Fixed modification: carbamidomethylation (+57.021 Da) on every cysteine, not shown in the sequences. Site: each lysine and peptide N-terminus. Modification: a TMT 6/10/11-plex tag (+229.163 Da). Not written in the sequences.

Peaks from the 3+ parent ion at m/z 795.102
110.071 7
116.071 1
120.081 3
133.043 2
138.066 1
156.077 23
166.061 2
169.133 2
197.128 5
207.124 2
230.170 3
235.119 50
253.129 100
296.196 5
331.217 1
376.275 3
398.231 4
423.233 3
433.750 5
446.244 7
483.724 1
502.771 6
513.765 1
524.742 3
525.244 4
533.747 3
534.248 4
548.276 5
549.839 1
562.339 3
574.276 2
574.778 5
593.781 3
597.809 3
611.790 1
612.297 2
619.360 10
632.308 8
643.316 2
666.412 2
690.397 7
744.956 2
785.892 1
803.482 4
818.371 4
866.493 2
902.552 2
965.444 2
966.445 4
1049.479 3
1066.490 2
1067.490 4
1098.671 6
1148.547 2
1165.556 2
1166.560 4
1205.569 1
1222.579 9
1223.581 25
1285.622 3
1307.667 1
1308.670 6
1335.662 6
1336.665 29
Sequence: HTVVEACCVPVVIAGGEK
Probability: 99%
Calculated monoisotopic mass: 2382.2805 Da
Explained intensity: 17%
Bond coverage: 12 of 17
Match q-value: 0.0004
Species: Oceanidesulfovibrio marinus
Peptide ends: one end was not made by the enzyme
Assigned peaks:
ion	m/z
y1	376.28
y3	562.34
y4	619.36
y5	690.40
y6	803.48
y7	902.55
y9	1098.67
y9++	549.84
b4	666.41
b5++	398.23
b6	866.49
b6++	433.75
b7++	513.77
b8++	593.78
b9	1285.62
b9++	643.32
Imm-H	110.07
Imm-C(cam)	133.04
intact tag	230.17

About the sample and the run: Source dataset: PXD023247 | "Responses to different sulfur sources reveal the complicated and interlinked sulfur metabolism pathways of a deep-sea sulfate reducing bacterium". The biological material was derived from Oceanidesulfovibrio marinus. Experimental condition: run type: fraction series; strain: CS1; material: cells. Enzyme used for proteolysis: trypsin. Instrument used: Q Exactive Plus. Fragmentation used: HCD.